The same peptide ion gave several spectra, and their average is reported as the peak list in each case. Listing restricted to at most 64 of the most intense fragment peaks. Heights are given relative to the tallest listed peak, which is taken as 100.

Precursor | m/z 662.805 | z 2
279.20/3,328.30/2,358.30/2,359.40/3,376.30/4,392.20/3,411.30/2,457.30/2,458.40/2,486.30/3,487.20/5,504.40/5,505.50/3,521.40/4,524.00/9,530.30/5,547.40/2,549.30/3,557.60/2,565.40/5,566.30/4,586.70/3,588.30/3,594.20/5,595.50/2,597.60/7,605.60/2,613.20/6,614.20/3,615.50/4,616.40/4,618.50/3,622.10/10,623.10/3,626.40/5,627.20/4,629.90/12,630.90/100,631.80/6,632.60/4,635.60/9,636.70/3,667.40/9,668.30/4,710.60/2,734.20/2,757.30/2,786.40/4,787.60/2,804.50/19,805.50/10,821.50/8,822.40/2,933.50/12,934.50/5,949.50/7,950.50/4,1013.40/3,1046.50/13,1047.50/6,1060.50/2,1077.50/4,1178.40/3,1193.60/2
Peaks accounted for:
  279.20 b2
  358.30 y3-H2O
  376.30 y3
  392.20 b3
  486.30 y4-H2O
  504.40 y4
  521.40 b4
  524.00 y8++
  667.40 y5
  668.30 y5 isotope
  786.40 y6-H2O
  787.60 y6-H2O isotope
  804.50 y6
  805.50 y6 isotope
  821.50 b6
  822.40 b6 isotope
  933.50 y7
  934.50 y7 isotope
  949.50 b7
  950.50 b7 isotope
  1046.50 y8
  1047.50 y8 isotope
  1060.50 b8-NH3
  1077.50 b8
  1193.60 y9
Rank 1: MM(ox)LEHYQQTK, probability 0.95
Modified residues: oxidation on M2 | Calculated mass: 1323.5951 Da | Intensity explained: 37% | Protein: Aldehyde dehydrogenase B (aldB, P37685) | Order not fixed by the main ion series: T9-K10

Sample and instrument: The sample originates from Escherichia coli. Fragmentation technique: CID. Fragment tolerance: 0.5 m/z.